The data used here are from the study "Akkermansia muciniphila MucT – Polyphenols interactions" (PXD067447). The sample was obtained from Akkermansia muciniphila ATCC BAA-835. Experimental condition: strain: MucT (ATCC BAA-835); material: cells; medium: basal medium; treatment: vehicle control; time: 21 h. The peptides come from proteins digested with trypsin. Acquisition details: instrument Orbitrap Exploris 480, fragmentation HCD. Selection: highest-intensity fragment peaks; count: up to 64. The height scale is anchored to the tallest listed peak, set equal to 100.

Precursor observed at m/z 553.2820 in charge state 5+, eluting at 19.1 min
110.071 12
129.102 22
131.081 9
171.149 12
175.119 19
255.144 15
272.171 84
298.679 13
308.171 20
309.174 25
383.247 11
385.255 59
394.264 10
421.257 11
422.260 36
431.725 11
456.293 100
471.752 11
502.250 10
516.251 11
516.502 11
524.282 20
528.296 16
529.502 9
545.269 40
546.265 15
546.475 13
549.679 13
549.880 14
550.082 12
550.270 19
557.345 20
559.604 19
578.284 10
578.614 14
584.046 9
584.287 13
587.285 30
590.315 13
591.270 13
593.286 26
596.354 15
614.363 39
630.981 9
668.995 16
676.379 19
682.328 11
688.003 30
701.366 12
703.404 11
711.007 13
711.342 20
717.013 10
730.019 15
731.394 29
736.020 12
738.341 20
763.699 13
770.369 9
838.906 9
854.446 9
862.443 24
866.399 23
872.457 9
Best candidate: LRYKDADGKNQFCHTLNGSGTALPR (confident, 99%)
Error: +0.6 ppm; Cleavages seen: 15 of 24; Species: Akkermansia muciniphila
Assignments:
y4: 456.293
y2: 272.171
y3: 385.255
y6: 614.363
b18^3+: 688.003
b15^3+: 593.286
b7: 862.443
y5: 557.345
b9^2+: 524.282
b5: 676.379
y1: 175.119
b14^3+: 559.604
b17^3+: 668.995
y6-H2O: 596.354
y2-NH3: 255.144
prec-NH3^5+: 549.880
prec-H2O^5+: 549.679
y6-H2O^2+: 298.679
prec-NH3^5+ isotope: 550.082
b20^3+: 736.020
immonium H: 110.071
b7^2+: 431.725
b19^3+: 717.013
b16^3+: 630.981
y9-H2O: 854.446
b13^2+: 770.369
b14^2+: 838.906
y9: 872.457